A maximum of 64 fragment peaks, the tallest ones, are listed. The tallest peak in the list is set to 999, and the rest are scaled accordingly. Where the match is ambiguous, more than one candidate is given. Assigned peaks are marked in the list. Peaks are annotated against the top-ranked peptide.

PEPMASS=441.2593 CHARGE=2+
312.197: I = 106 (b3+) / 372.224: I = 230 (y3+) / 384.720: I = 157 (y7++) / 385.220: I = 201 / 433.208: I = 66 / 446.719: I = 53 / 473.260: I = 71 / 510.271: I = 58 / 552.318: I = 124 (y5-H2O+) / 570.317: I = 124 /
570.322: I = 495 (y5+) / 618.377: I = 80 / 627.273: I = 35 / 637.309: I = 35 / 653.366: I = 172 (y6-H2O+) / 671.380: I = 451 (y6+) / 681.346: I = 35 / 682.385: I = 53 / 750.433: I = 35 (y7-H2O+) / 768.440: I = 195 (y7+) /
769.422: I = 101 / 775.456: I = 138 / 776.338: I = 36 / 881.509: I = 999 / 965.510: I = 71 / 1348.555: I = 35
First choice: LPTPTPQK
Posterior probability: 99%
Alternatives: -
PTMs: none
Formula: C40H68N10O12
Monoisotopic mass: 880.5018 Da
Precursor mass error: +2.5 ppm
Share of listed intensity explained: 47%
Bond coverage: 4 of 7
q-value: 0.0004
Stretches of unproven order: P4-T5, P6-K8

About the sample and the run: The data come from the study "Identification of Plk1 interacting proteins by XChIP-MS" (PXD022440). Material from Xenopus laevis was analysed. The proteins had been digested by trypsin. The experiment used TripleTOF 4600 as its mass spectrometer.